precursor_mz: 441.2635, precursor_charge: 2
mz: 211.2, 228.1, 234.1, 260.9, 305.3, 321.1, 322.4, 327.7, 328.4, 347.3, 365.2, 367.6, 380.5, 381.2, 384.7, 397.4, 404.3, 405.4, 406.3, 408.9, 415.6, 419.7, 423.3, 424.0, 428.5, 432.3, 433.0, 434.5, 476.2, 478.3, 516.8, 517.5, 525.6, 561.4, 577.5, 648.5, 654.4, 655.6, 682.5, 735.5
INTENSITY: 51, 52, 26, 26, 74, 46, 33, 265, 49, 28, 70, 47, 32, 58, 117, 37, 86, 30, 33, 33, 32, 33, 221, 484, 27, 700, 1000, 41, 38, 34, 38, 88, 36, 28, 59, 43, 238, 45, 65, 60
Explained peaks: 211.2 -> b2-17, 234.1 -> y2, 305.3 -> y3, 327.7 -> y6^2+, 347.3 -> b3-18, 365.2 -> b3, 384.7 -> y7^2+, 404.3 -> y4, 405.4 -> y4 M+1, 432.3 -> parent-18^2+, 478.3 -> b4, 517.5 -> y5, 577.5 -> b5, 648.5 -> b6, 654.4 -> y6, 655.6 -> y6 M+1, 735.5 -> b7
Leading candidate: LNHLVASK
Probability: 99%
Intensity explained: 45%
Backbone bonds with an ion: 7 of 7
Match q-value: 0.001
Precursor neutral mass: 880.512 Da

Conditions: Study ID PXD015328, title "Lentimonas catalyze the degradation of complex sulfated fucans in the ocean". Recorded for this sample: organism: Lentimonas sp; material: cells; extract: soluble proteins, in-gel tryptic digest. Digestion of the proteins employed trypsin. Peptides were fragmented with CID and the spectra were recorded on LTQ Orbitrap. Fragments were measured at unit resolution, so match them within 0.5 m/z.